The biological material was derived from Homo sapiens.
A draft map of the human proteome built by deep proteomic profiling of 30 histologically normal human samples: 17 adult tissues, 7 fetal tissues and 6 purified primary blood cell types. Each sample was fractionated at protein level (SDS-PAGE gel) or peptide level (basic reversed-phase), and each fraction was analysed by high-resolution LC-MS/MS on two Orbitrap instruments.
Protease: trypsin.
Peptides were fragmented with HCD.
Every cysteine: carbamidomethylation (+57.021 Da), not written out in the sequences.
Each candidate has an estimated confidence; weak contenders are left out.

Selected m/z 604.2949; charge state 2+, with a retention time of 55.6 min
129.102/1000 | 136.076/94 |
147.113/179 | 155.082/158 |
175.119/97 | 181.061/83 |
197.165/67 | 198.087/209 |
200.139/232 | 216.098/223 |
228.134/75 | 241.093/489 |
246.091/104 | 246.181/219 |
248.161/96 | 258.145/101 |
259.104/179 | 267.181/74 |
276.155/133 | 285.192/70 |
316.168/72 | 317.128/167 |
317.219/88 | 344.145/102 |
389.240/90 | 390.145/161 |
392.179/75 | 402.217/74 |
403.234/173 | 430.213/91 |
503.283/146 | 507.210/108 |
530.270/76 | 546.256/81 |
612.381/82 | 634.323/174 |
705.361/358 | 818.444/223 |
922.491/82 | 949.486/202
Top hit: [Carbamyl]-SQMLAMNIEK 0.99
Elemental formula: C49H86N14O17S2
Calculated monoisotopic mass: 1206.5737 Da
Mass error: +1.3 ppm
Bonds covered: 8 of 9
Protein match: Eukaryotic translation initiation factor 3 subunit E (EIF3E, P60228)
Protein's organism: Homo sapiens
Order taken from the database: S1-Q2
Interpreted peaks:
y1-H2O: 129.10
y1: 147.11
b2-H2O: 241.09
y2-H2O: 258.15
b2: 259.10
y2: 276.16
int. MLA: 316.17
int. AMN: 317.13
y3: 389.24
b3: 390.15
int. LAMN: 430.21
y4: 503.28
y9-H2O++: 530.27
y5: 634.32
y6: 705.36
y7: 818.44
y8: 949.49